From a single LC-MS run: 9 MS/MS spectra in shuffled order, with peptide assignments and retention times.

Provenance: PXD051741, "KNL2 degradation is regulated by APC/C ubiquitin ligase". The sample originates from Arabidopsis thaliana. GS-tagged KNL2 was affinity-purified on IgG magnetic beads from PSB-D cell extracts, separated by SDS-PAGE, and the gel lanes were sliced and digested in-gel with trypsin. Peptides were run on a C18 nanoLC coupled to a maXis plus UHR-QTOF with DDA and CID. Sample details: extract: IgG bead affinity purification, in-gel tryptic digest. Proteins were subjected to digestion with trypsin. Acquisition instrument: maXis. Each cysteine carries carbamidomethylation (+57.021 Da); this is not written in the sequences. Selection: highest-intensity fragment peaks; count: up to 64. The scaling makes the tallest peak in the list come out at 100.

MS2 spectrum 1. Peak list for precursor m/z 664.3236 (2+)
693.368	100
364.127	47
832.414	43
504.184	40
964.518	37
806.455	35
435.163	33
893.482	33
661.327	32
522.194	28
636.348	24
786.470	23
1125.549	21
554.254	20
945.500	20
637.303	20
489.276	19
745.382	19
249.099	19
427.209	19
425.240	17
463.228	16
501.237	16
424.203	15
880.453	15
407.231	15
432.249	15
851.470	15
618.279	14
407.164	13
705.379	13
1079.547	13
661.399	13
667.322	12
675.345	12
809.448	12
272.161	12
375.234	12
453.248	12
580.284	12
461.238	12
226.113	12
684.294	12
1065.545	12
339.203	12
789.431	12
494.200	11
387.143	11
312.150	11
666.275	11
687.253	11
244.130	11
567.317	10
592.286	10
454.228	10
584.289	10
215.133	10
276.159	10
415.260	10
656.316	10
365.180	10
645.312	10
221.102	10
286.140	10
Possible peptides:
1. (pyro)-QHDASIGFGASVR (0.99)
Fragment matches:
| m/z | ion |
|---|---|
| 221.102 | a2 |
| 249.099 | b2 |
| 272.161 | ASI internal |
| 364.127 | b3 |
| 407.164 | a4 |
| 432.249 | y4 |
| 435.163 | b4 |
| 489.276 | y5 |
| 494.200 | a5 |
| 504.184 | b5-H2O |
| 522.194 | b5 |
| 636.348 | y6 |
| 675.345 | y7-H2O |
| 693.368 | y7 |
| 789.431 | y8-NH3 |
| 806.455 | y8 |
| 893.482 | y9 |
| 964.518 | y10 |
| 1079.547 | y11 |
Elution time: 36.3 minutes

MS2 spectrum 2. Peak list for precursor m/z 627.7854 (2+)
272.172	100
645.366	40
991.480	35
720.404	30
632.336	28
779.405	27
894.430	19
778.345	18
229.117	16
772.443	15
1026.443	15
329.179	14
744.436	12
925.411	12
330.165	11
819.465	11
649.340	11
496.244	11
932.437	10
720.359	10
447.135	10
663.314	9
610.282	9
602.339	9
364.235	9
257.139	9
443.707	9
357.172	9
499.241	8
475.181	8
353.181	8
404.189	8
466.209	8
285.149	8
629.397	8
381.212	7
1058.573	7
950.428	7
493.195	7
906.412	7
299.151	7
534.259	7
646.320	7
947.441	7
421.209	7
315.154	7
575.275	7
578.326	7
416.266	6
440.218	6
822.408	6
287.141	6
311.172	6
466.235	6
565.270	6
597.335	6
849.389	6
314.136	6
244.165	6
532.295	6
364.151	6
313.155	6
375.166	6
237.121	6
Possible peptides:
1. VETFDEFDPR (0.99)
Fragment matches:
| m/z | ion |
|---|---|
| 229.117 | b2 |
| 272.172 | y2 |
| 330.165 | b3 |
| 364.151 | TFD internal |
| 493.195 | ETFD internal |
| 534.259 | y4 |
| 663.314 | y5 |
| 778.345 | y6 |
| 925.411 | y7 |
| 1026.443 | y8 |
Elution time: 44.1 minutes

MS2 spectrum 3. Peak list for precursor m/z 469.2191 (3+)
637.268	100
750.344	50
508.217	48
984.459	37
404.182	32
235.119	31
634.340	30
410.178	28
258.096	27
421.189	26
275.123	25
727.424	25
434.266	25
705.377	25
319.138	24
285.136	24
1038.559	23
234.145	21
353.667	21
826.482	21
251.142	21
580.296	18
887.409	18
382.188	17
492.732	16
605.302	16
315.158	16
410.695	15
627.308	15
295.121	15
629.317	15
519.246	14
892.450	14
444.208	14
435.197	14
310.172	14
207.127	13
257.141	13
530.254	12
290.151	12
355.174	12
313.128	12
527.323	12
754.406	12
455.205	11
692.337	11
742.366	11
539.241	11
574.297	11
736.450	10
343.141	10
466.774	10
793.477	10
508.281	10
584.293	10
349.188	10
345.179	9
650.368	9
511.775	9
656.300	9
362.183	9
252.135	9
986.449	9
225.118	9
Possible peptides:
1. HHFPHIESMDR (0.99)
Fragment matches:
| m/z | ion |
|---|---|
| 275.123 | b2 |
| 290.151 | y2 |
| 319.138 | y5^2 |
| 382.188 | HFP internal |
| 404.182 | b3-H2O |
| 421.189 | y3 |
| 435.197 | y7-H2O^2 |
| 444.208 | y7^2 |
| 492.732 | y8^2 |
| 508.217 | y4 |
| 519.246 | b4 |
| 637.268 | y5 |
| 656.300 | b5 |
| 750.344 | y6 |
| 887.409 | y7 |
| 984.459 | y8 |
Elution time: 21.4 minutes

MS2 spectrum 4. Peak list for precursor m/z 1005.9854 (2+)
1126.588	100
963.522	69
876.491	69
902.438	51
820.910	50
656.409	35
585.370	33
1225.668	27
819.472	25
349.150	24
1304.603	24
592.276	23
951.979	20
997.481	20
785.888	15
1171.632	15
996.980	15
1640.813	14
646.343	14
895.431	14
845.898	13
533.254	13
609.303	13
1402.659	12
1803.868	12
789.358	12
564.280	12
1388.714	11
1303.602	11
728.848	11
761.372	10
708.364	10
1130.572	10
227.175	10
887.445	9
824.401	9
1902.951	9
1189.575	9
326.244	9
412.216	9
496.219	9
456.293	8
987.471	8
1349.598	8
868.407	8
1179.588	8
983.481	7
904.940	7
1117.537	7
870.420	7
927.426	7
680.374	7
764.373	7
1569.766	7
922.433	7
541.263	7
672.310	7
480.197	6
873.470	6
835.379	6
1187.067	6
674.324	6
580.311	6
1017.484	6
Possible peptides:
1. QGYFLVDADENILEEQK (0.99)
Fragment matches:
| m/z | ion |
|---|---|
| 349.150 | b3 |
| 496.219 | b4 |
| 533.254 | y4 |
| 592.276 | b5-NH3 |
| 609.303 | b5 |
| 646.343 | y5 |
| 680.374 | a6 |
| 708.364 | b6 |
| 873.470 | y7 |
| 904.940 | y15-NH3^2 |
| 996.980 | p-H2O^2 |
| 997.481 | p-NH3^2 |
| 1117.537 | y9 |
| 1303.602 | y11 |
| 1402.659 | y12 |
Elution time: 59.7 minutes

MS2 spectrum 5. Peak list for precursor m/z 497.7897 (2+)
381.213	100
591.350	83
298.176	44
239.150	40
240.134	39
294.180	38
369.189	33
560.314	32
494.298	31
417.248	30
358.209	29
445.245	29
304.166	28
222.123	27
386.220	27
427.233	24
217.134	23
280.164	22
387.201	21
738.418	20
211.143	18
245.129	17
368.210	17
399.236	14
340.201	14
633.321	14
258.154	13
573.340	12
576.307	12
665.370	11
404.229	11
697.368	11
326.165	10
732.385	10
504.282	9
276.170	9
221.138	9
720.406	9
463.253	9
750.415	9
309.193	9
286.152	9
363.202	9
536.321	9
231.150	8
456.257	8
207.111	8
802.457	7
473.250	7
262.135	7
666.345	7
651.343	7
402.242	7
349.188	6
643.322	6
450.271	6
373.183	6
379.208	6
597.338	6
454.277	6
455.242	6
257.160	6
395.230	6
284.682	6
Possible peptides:
1. QKFPLSFK (0.99)
Fragment matches:
| m/z | ion |
|---|---|
| 211.143 | PL internal |
| 217.134 | FP-CO internal |
| 239.150 | b2-H2O |
| 240.134 | b2-NH3 |
| 245.129 | FP internal |
| 257.160 | b2 |
| 276.170 | y2-H2O |
| 280.164 | PLS-H2O internal |
| 294.180 | y2 |
| 298.176 | PLS internal |
| 363.202 | y3-H2O |
| 381.213 | y3 |
| 386.220 | b3-H2O |
| 387.201 | b3-NH3 |
| 404.229 | b3 |
| 445.245 | FPLS internal |
| 494.298 | y4 |
| 573.340 | y5-H2O |
| 591.350 | y5 |
| 597.338 | b5-NH3 |
| 720.406 | y6-H2O |
| 738.418 | y6 |
Elution time: 30.9 minutes

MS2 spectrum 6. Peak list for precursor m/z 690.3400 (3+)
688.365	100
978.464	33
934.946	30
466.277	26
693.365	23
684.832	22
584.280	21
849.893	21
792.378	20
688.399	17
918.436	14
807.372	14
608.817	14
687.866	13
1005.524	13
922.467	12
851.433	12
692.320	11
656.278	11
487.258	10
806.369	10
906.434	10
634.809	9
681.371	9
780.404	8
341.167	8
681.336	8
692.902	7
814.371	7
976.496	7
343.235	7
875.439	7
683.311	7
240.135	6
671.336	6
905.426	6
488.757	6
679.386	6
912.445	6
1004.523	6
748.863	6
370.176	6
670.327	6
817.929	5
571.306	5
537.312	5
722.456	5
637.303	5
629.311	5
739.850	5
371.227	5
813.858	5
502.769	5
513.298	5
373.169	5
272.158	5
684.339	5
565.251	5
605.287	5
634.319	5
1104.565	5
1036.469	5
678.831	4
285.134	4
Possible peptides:
1. ISGLDSQTYQTGHGSAPPPR (0.99)
Fragment matches:
| m/z | ion |
|---|---|
| 240.135 | b3-H2O |
| 343.235 | a4 |
| 371.227 | b4 |
| 373.169 | SGLD internal |
| 466.277 | y4 |
| 488.757 | y10^2 |
| 537.312 | y5 |
| 634.319 | y12^2 |
| 681.371 | y7 |
| 684.339 | p-H2O^3 |
| 684.832 | y13^2 |
| 739.850 | y14-H2O^2 |
| 748.863 | y14^2 |
| 792.378 | y15^2 |
| 849.893 | y16^2 |
| 875.439 | y9 |
| 906.434 | y17^2 |
| 934.946 | y18^2 |
| 976.496 | y10 |
| 978.464 | y19^2 |
| 1104.565 | y11 |
Elution time: 26.9 minutes

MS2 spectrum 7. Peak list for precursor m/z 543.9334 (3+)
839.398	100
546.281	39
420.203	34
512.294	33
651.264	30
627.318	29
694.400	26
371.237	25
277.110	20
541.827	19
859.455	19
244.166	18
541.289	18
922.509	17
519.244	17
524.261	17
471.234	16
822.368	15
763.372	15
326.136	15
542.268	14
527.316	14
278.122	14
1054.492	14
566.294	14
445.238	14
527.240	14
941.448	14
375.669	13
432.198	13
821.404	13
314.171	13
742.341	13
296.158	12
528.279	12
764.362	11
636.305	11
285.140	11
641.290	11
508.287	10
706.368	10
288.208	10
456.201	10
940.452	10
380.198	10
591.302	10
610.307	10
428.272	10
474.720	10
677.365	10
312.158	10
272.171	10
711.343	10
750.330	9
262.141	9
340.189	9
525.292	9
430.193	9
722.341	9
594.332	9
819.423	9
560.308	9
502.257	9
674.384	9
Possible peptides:
1. EALVYNTPDDHVTR (0.99)
Fragment matches:
| m/z | ion |
|---|---|
| 296.158 | b3-H2O |
| 314.171 | b3 |
| 420.203 | y7^2 |
| 512.294 | y4 |
| 627.318 | y5 |
| 742.341 | y6 |
| 822.368 | y7-NH3 |
| 839.398 | y7 |
| 940.452 | y8 |
| 1054.492 | y9 |
Elution time: 29.9 minutes

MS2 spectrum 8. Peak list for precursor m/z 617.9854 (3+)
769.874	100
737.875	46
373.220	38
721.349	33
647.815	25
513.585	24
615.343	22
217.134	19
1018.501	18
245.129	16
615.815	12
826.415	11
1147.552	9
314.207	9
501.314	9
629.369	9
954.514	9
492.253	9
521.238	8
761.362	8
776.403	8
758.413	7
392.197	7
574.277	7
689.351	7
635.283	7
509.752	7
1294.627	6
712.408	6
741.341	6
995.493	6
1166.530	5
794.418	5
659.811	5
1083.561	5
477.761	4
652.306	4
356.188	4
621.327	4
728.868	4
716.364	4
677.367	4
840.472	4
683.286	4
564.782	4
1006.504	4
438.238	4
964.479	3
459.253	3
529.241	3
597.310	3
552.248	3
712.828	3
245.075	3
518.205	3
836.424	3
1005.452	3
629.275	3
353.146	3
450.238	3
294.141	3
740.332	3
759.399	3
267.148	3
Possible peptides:
1. SIIPFFENQM(ox)QKPTR (0.99)
Fragment matches:
| m/z | ion |
|---|---|
| 217.134 | PF-CO internal |
| 245.129 | PF internal |
| 314.207 | b3 |
| 356.188 | y3-NH3 |
| 373.220 | y3 |
| 392.197 | PFF internal |
| 477.761 | y8-CH4SO^2 |
| 501.314 | y4 |
| 509.752 | y8^2 |
| 513.585 | y12^3 |
| 518.205 | NQM(ox)Q internal |
| 521.238 | PFFE internal |
| 574.277 | y9^2 |
| 615.815 | y10-CH4SO^2 |
| 629.369 | y5 |
| 635.283 | PFFEN internal |
| 647.815 | y10^2 |
| 689.351 | y11-CH4SO^2 |
| 712.408 | y6-CH4SO |
| 712.828 | y11-NH3^2 |
| 721.349 | y11^2 |
| 737.875 | y12-CH4SO^2 |
| 761.362 | y12-NH3^2 |
| 769.874 | y12^2 |
| 776.403 | y6 |
| 794.418 | y13-CH4SO^2 |
| 826.415 | y13^2 |
| 840.472 | y7-CH4SO |
| 954.514 | y8-CH4SO |
| 1018.501 | y8 |
| 1147.552 | y9 |
| 1294.627 | y10 |
Elution time: 43.1 minutes

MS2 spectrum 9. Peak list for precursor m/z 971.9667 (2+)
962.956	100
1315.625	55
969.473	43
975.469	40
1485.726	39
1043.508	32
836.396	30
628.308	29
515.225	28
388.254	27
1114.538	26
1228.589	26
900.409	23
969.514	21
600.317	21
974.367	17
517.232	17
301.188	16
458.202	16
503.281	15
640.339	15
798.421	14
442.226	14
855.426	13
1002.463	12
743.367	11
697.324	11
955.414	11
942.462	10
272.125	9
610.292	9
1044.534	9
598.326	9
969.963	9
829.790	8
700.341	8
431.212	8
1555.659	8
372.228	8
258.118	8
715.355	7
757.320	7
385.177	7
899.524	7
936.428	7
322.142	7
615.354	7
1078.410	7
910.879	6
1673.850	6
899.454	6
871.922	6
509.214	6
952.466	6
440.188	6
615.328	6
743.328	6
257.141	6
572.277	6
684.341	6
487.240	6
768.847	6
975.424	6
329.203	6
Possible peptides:
1. EAAWGISNATSGGTHDQIK (0.99)
Fragment matches:
| m/z | ion |
|---|---|
| 272.125 | b3 |
| 388.254 | y3 |
| 440.188 | b4-H2O |
| 458.202 | b4 |
| 503.281 | y4 |
| 515.225 | b5 |
| 610.292 | b6-H2O |
| 628.308 | b6 |
| 640.339 | y5 |
| 697.324 | b7-H2O |
| 743.367 | y15^2 |
| 836.396 | y16^2 |
| 855.426 | y8 |
| 871.922 | y17^2 |
| 900.409 | b9 |
| 942.462 | y9 |
| 962.956 | p-H2O^2 |
| 1043.508 | y10 |
| 1114.538 | y11 |
| 1228.589 | y12 |
| 1315.625 | y13 |
| 1485.726 | y15 |
| 1555.659 | b16 |
Elution time: 32.2 minutes